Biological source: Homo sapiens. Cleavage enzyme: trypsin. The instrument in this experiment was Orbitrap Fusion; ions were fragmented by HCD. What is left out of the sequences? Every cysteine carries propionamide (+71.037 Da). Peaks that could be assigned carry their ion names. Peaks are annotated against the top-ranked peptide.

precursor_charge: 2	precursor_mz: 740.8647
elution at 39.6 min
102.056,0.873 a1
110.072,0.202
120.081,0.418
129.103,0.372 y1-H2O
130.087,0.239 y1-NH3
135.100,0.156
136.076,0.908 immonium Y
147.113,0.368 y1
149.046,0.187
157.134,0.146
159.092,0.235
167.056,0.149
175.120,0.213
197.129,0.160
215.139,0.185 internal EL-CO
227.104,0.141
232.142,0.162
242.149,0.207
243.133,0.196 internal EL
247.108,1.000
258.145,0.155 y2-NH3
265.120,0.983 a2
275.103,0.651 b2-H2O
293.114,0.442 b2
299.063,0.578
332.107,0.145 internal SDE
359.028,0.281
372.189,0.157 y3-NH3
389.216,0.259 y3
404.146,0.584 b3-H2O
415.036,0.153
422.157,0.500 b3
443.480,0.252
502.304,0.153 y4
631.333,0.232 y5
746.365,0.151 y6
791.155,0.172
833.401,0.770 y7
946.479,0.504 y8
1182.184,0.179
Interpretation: EYELLSDELNQK
Chance of being right: 0.99
Close rivals: -
PTMs: none | Chemical formula: C64H101N15O25 | Error: +3.7 ppm | Matched intensity: 64% | From protein: Kinesin-1 heavy chain (KIF5B, P33176) | Organism: Homo sapiens | Residues whose order the peaks leave open: E1-Y2, N10-Q11